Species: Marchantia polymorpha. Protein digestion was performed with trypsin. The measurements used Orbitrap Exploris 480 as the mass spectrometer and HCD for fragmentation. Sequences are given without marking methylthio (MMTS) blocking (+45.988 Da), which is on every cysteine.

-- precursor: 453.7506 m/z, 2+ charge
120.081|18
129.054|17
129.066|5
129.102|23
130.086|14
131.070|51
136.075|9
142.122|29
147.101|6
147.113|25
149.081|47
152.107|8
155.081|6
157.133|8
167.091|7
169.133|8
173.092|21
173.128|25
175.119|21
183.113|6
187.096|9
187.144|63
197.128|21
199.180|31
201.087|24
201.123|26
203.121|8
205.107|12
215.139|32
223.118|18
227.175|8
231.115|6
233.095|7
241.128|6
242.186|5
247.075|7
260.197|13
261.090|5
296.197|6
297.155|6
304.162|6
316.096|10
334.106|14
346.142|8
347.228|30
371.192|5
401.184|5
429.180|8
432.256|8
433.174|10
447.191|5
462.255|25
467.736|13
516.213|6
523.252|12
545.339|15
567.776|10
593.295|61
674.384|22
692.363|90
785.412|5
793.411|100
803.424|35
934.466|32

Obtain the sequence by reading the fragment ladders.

The precursor ion (m/z 453.7506, charge 2+) has a neutral mass of 905.487 Da.

Stepping through the y ions from the C-terminus, beginning from water plus a proton (19.018):
y1 147.113: +128.095 = K
y2 260.197: +113.084 = L/I
y3 347.228: +87.031 = S
y4 462.255: +115.027 = D
y5 593.295: +131.040 = M
y6 692.363: +99.068 = V
y7 793.411: +101.048 = T
Remaining mass between the last y ion and MH+: 113.08 = L/I

matched_peptide = ITVMDSLK; calculated_mass = 905.489 Da. The masses do not tell L from I, so that choice is not read from the ladders.

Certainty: 99%
Marked peaks:
793.411 y7
692.363 y6
187.144 a2
593.295 y5
215.139 b2
347.228 y3
201.123 TV internal
173.128 TV-CO internal
462.255 y4
147.113 y1
129.102 y1-H2O
197.128 b2-H2O
223.118 y4-NH3 2+
130.086 y1-NH3
334.106 MDS internal
260.197 y2
433.174 VMDS internal
316.096 MDS-H2O internal
203.121 VM-CO internal
346.142 VMD internal
247.075 MD internal
297.155 y5 2+
183.113 TV-H2O internal
231.115 VM internal
296.197 b3-H2O
447.191 TVMD internal
242.186 y2-H2O
Probable co-eluting peptide: LLAEMEELKER, 3+, precursor 454.24. Ions: y1 175.119, b2 227.175, y2 304.162, y3 432.256, y4 545.339, y5 674.384, y6 803.424, y7 934.466